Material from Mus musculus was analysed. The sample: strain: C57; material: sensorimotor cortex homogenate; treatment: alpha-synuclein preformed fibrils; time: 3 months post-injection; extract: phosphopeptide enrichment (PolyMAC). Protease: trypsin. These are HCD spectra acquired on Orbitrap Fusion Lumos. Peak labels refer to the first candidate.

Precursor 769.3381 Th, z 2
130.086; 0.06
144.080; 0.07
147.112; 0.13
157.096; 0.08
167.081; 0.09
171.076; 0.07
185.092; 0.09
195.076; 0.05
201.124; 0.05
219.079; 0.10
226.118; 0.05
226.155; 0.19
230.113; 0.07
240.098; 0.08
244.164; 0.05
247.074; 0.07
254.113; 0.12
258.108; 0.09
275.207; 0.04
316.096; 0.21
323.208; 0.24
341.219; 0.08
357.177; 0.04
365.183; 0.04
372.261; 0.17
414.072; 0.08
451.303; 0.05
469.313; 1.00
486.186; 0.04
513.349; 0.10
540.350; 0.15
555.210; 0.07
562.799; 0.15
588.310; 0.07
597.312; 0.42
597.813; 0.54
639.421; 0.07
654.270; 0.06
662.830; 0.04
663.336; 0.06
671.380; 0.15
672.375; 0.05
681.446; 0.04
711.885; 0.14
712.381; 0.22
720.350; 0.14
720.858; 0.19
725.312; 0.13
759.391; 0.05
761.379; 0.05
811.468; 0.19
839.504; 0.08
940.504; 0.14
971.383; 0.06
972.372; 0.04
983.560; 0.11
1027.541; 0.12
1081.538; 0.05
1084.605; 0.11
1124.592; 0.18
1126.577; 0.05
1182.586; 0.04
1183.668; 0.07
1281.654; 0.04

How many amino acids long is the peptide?
14 amino acid residues.

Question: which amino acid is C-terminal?
Lysine, i.e. K.

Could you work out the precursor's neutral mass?
In daltons, 1536.662, from (m/z − 1.00728) × 2.

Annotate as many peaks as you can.
147.112 = y1; 275.207 = y2; 372.261 = y3; 469.313 = y4; 540.350 = y5; 639.421 = y6; 811.468 = y8; 940.504 = y9; 1027.541 = y10; 1124.592 = y11; 562.799 = y11^2; 247.074 = b2; 414.072 = b3; 130.086 = y1-NH3; 451.303 = y4-H2O; 597.312 = y12-H3PO4^2; 662.830 = y13-H3PO4^2; 316.096 = b3-H3PO4; 971.383 = b10-H3PO4; 219.079 = a2; 720.350 = precursor-H3PO4^2; 157.096 = PS-CO internal; 167.081 = PS-H2O internal; 185.092 = PS internal; 226.155 = PK internal; 323.208 = PPK internal; 486.186 = PSEGD internal; 597.813 = y12-H3PO4^2+i; 663.336 = y13-H3PO4^2+i; 720.858 = precursor-H3PO4^2+i

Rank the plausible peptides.
DMS[Phospho]PSEGDVAPPKK
Match probability: 99%

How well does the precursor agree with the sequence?
m/z calculated: 769.3338. Resulting error: +5.5 ppm.

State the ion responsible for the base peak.
The ion at m/z 469.313 is y4, corresponding to the last 4 residues (PPKK), charge 1+.

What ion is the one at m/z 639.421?
That peak, m/z 639.421, is y6: the last 6 residues (VAPPKK), charge 1+.

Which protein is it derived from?
Capping protein inhibiting regulator of actin like (Cracdl, E9Q3M9), residues 568 to 581.